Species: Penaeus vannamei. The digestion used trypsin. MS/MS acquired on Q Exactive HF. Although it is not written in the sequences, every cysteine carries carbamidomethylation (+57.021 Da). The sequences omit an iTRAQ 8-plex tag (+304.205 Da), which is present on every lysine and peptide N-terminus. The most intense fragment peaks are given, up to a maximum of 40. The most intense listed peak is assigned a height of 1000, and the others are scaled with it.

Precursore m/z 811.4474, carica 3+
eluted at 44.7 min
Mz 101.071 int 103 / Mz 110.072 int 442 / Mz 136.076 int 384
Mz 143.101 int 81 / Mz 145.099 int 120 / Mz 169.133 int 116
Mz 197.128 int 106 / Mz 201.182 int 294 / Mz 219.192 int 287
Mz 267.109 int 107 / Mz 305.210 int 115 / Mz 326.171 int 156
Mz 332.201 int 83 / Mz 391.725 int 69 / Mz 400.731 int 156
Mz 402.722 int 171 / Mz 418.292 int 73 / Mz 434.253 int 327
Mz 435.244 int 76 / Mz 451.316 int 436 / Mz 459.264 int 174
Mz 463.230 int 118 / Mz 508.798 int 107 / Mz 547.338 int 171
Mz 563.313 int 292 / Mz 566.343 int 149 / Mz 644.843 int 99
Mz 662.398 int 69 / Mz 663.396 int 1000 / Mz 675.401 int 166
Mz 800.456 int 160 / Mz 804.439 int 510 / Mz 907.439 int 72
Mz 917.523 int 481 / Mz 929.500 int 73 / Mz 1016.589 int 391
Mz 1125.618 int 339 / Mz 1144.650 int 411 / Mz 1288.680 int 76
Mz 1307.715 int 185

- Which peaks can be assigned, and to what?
  101.071 imm Q, 110.072 imm H, 136.076 imm Y, 169.133 internal-PV-28, 197.128 internal-PV, 267.109 internal-EH, 305.210 whole tag, 326.171 internal-PVE, 332.201 y3(2+), 391.725 y4-18(2+), 400.731 y4(2+), 434.253 b1, 451.316 y1, 463.230 internal-PVEH, 547.338 b2, 563.313 y7(2+), 566.343 y2, 644.843 y8(2+), 663.396 y3, 675.401 b3, 800.456 y4, 804.439 b4, 917.523 b5, 929.500 y5, 1016.589 b6, 1125.618 y7, 1144.650 b7, 1288.680 y8, 1307.715 b8

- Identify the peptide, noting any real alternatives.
  * ELQELVQYPVEHPDK	99%

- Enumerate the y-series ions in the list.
  y1, y2, y3, y4, y5, y7 and y8.

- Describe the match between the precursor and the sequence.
  Theoretical m/z 811.4476; mass error -0.2 ppm.

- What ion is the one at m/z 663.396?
  The peak at m/z 663.396 is the ion y3, which here means the last 3 residues (PDK), charge 1+.

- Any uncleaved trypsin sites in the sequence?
  None present.